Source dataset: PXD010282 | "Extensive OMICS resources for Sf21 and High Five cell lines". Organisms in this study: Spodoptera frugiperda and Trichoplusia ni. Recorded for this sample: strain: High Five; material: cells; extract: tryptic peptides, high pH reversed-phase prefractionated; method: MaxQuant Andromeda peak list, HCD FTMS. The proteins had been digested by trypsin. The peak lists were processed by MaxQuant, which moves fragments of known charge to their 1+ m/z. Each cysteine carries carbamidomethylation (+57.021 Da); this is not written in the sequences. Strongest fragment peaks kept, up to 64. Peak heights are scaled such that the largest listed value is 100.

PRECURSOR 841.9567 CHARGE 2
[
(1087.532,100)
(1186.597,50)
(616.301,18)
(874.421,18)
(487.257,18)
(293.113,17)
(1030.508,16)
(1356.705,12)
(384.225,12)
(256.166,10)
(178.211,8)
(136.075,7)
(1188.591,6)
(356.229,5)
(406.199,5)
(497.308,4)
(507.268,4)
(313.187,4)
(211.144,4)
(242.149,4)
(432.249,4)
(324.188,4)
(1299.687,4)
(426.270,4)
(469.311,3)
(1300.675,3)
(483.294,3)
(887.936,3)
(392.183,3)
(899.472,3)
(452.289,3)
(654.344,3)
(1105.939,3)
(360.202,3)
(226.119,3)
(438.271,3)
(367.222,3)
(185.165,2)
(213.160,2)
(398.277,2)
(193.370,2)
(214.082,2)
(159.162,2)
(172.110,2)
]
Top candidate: AALAGLVGGVGYFFGAGR
Est. probability: 99%
Also possible: nothing close
Modified residues: none; Calculated monoisotopic mass: 1681.8940 Da; Error: +2.9 ppm; Intensity explained: 67%; Bonds covered: 9 of 17; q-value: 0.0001; Protein match: Mannosyl-oligosaccharide glucosidase (LOC113492303, A0A7E5VB83); Location: 360-377; Observed mass: 1681.899 Da
Peak labels: 136.075 -> Imm-Y, 185.165 -> LV-CO internal, 213.160 -> LV internal, 242.149 -> LAG internal, 256.166 -> b3, 313.187 -> ALAG internal, 356.229 -> a5, 360.202 -> y4, 384.225 -> b5, 469.311 -> a6, 497.308 -> b6, 507.268 -> y5, 874.421 -> y8, 1030.508 -> y10, 1087.532 -> y11, 1186.597 -> y12, 1299.687 -> y13, 1356.705 -> y14